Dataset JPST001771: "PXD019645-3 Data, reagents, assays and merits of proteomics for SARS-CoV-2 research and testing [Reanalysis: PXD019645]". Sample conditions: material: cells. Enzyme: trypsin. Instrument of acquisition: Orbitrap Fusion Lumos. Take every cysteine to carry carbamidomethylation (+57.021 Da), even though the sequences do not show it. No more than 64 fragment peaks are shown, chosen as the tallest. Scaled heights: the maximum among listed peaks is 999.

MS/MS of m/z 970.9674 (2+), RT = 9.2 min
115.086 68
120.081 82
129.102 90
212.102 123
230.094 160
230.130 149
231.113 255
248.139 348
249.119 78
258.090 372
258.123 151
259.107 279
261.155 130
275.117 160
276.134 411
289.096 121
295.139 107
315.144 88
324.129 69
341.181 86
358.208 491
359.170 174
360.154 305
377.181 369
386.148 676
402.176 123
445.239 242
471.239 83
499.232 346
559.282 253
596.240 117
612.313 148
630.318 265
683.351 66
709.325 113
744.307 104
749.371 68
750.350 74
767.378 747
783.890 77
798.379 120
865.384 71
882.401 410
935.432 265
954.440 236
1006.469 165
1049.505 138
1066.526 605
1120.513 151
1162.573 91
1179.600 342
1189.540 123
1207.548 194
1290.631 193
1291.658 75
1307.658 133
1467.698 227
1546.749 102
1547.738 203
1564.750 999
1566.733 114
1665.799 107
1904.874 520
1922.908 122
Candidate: QFTPCQLLADHANSPNK
Confidence: 0.99
Also possible: n/a
Monoisotopic mass: 1939.9210 Da | Precursor mass error: -0.4 ppm | Matched intensity: 78% | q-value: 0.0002 | Stretches of unproven order: Q1-F2, L8-A9, N16-K17
Assigned peaks: 261.155 = y2; 358.208 = y3; 445.239 = y4; 559.282 = y5; 630.318 = y6; 767.378 = y7; 882.401 = y8; 1066.526 = y10; 1179.600 = y11; 1307.658 = y12; 1467.698 = y13; 1564.750 = y14; 1665.799 = y15; 276.134 = b2; 377.181 = b3; 129.102 = y1-18; 341.181 = y3-17; 612.313 = y6-18; 749.371 = y7-18; 750.350 = y7-17; 865.384 = y8-17; 935.432 = y9-18; 1049.505 = y10-17; 1162.573 = y11-17; 1290.631 = y12-17; 1546.749 = y14-18; 1547.738 = y14-17; 258.123 = b2-18; 259.107 = b2-17; 359.170 = b3-18; 360.154 = b3-17; 744.307 = b6-18; 248.139 = a2; 212.102 = int. PN; 230.094 = int. PC-28; 258.090 = int. PC; 289.096 = int. CQ; 324.129 = int. ADH; 386.148 = int. PCQ; 402.176 = int. CQL; 499.232 = int. PCQL; 683.351 = int. PCQLLA; 120.081 = immonium F